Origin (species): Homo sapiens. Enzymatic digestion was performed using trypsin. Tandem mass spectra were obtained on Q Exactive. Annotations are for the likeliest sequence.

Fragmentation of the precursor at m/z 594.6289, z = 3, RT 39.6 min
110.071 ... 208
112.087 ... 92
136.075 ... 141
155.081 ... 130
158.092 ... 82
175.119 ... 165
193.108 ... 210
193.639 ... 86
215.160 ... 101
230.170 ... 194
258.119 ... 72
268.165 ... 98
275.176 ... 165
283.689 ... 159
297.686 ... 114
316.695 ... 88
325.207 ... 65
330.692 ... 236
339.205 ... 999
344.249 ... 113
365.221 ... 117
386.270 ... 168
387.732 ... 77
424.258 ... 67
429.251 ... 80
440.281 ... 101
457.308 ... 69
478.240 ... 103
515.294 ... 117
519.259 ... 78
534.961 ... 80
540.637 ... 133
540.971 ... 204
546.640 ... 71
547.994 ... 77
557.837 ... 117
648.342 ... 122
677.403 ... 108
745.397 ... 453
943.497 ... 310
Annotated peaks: 175.12 (y1 +R) | 386.27 (b1 +(tmt)-R) | 193.64 (b1^2+) | 457.31 (b2 +A) | 297.69 (b3^2+ +H) | 158.09 (y1-17) | 648.34 (y6-64) | 745.40 (y7-64) | 943.50 (y9-64) | 440.28 (b2-17) | 677.40 (b4-98) | 339.21 (b4-98^2+) | 387.73 (b5-98^2+) | 478.24 (b6-18^2+) | 515.29 (b8-98^2+) | 155.08 (internal PG) | 268.17 (internal PGI) | 110.07 (imm H) | 112.09 (imm R-17) | 136.08 (imm Y) | 230.17 (intact tag)
Suggested sequence: (tmt)-RAHT(ph)PTPGIYM(ox)GR [possible, 40%]; alternatively something else [possible, 60%]
Observed mass: 1780.865 Da